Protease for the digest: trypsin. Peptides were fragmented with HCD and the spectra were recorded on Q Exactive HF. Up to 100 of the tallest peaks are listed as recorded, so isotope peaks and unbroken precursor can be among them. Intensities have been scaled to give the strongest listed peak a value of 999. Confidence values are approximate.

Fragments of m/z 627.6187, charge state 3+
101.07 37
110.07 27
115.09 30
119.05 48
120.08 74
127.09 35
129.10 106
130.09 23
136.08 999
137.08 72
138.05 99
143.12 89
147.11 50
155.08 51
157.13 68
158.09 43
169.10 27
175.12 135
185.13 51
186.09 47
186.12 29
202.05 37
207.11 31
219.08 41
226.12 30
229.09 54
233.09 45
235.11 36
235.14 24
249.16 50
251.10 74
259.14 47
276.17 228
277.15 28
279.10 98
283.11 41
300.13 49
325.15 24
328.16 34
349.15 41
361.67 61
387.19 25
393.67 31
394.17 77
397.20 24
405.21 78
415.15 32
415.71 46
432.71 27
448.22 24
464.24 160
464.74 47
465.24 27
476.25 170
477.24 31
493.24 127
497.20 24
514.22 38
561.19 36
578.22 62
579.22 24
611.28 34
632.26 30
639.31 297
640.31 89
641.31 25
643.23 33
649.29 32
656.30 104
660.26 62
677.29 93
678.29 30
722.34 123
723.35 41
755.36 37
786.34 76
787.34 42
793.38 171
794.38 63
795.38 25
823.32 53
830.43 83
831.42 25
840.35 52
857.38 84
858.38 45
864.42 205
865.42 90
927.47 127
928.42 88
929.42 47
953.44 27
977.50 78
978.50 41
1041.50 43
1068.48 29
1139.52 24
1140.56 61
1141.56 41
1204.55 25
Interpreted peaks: 175.12: y_1, 276.17: y_2, 405.21: y_3, 476.25: y_4, 639.31: y_5, 786.34: y_6, 393.67: y_6^2+, 857.38: y_7, 928.42: y_8, 1041.50: y_9, 1204.55: y_10, 279.10: b_2, 578.22: b_5, 677.29: b_6, 840.35: b_7, 953.44: b_8, 158.09: y_1-NH3, 259.14: y_2-NH3, 722.34: y_6-CH4SO, 361.67: y_6-CH4SO^2+, 793.38: y_7-CH4SO, 864.42: y_8-CH4SO, 977.50: y_9-CH4SO, 1140.56: y_10-CH4SO, 561.19: b_5-NH3, 660.26: b_6-NH3, 823.32: b_7-NH3, 251.10: a_2, 649.29: a_6, 157.13: internal LA-CO, 185.13: internal LA, 186.09: internal AN, 207.11: internal YA-CO, 219.08: internal AM(ox), 229.09: internal NN, 235.11: internal YA, 249.16: internal YL-CO, 277.15: internal YL, 300.13: internal ANN, 328.16: internal NNV, 415.15: internal DANN, 136.08: imm. Y, 137.08: imm. Y M+1, 579.22: b_5 M+1, 640.31: y_5 M+1, 641.31: y_5 M+2, 678.29: b_6 M+1, 723.35: y_6-CH4SO M+1, 787.34: y_6 M+1, 794.38: y_7-CH4SO M+1, 795.38: y_7-CH4SO M+2, 858.38: y_7 M+1, 865.42: y_8-CH4SO M+1, 929.42: y_8 M+1, 978.50: y_9-CH4SO M+1, 1141.56: y_10-CH4SO M+1
Sequence: YDANNVYLAAM(ox)YAETR
Probability: 0.99
Modifications: oxidation on M11; Formula: C82H121N21O28S; Theoretical neutral mass: 1879.8411 Da; Precursor mass error: -3.6 ppm; Bond coverage: 12 of 15